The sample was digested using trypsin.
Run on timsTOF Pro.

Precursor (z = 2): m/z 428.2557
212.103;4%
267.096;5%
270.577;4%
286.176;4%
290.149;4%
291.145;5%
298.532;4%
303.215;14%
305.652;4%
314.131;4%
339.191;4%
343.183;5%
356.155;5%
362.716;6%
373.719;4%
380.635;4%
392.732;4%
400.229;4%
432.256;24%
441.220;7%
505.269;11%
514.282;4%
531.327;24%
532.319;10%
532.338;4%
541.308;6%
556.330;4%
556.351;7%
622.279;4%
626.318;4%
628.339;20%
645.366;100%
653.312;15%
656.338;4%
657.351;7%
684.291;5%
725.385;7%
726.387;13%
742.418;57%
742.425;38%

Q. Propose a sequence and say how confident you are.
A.
  LPNVEKR	almost certain

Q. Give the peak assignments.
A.
212.103: int(PN)
303.215: y2
432.256: y3
531.327: y4
628.339: y5-NH3
645.366: y5
725.385: y6-NH3
742.418: y6

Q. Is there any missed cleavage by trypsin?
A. n = 1; after K6.

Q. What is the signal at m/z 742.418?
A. The signal at m/z 742.418 corresponds to y6, namely the last 6 residues (PNVEKR), charge 1+.